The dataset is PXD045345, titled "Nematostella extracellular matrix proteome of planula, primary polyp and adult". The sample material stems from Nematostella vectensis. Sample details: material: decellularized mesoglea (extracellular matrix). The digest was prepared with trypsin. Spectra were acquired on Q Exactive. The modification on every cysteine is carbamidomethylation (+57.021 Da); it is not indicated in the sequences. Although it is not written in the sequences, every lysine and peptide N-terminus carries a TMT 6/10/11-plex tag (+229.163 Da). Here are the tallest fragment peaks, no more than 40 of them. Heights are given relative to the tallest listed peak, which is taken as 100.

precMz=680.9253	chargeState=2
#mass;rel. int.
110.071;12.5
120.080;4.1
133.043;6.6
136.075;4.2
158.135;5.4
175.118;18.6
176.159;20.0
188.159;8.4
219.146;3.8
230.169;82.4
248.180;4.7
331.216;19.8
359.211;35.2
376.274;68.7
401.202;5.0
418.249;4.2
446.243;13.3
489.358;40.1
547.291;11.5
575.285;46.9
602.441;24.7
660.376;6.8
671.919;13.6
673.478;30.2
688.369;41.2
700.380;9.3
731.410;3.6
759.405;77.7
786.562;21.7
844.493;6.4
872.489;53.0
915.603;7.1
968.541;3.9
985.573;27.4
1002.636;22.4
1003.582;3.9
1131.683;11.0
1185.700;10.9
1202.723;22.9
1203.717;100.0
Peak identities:
376.274 y1 +K
489.358 y2 +I
602.441 y3 +I
673.478 y4 +A
786.562 y5 +L
915.603 y6 +E
1002.636 y7 +S
359.211 b1 +E
446.243 b2 +S
575.285 b3 +E
688.369 b4 +L
759.405 b5 +A
872.489 b6 +I
985.573 b7 +I
331.216 a1
418.249 a2
547.291 a3
660.376 a4
731.410 a5
844.493 a6
671.919 parent-H2O++
401.202 internal SELA
230.169 intact tag
Assignment: ESELAIIK (very high, 99%)
Mods: only the fixed ones
Elemental formula: C56[13C]8H111N11[15N]2O18
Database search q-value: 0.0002
Organism: Nematostella vectensis